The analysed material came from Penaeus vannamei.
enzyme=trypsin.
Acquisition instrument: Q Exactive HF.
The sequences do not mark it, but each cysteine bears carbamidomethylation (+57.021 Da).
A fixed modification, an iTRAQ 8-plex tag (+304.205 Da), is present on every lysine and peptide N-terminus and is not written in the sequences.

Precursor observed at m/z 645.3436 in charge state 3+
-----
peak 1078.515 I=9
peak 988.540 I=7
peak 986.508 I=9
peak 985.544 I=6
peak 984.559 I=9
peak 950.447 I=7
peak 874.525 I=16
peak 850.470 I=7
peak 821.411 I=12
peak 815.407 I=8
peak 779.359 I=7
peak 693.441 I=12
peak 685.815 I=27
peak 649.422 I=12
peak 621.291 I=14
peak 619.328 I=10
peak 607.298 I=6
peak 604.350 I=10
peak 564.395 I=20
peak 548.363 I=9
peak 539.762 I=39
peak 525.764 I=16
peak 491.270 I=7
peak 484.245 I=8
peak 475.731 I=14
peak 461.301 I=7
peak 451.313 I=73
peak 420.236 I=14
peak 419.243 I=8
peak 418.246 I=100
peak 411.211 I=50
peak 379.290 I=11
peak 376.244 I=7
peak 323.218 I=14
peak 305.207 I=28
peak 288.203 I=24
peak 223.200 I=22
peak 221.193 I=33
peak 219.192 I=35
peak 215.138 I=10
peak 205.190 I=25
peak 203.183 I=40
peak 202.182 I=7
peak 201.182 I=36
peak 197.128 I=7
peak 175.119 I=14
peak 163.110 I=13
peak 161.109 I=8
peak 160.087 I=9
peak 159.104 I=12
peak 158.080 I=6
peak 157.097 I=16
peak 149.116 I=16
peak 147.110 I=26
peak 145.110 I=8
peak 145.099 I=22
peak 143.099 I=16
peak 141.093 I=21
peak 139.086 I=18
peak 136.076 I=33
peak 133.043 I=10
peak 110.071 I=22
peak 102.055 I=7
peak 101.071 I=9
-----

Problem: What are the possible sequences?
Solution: RNMDEQYEIK
Posterior probability: 0.99
Not ruled out: none

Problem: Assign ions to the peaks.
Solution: imm Q at 101.071; imm E at 102.055; imm Y at 136.076; whole tag at 305.207; b4^2 at 411.211; y4-17^2 at 420.236; y1 at 451.313; b1 at 461.301; b5^2 at 475.731; b6^2 at 539.762; y2 at 564.395; b7^2 at 621.291; b8^2 at 685.815; y3 at 693.441; b4 at 821.411; b5 at 950.447; y5 at 984.559; b6 at 1078.515

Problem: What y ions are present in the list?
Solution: y1, y2, y3 and y5.

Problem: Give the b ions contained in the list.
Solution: b1, b4, b5, b6, b7 and b8.

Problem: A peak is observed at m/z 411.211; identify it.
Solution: The peak at m/z 411.211 belongs to b4^2, i.e. the first 4 residues (RNMD), charge 2+.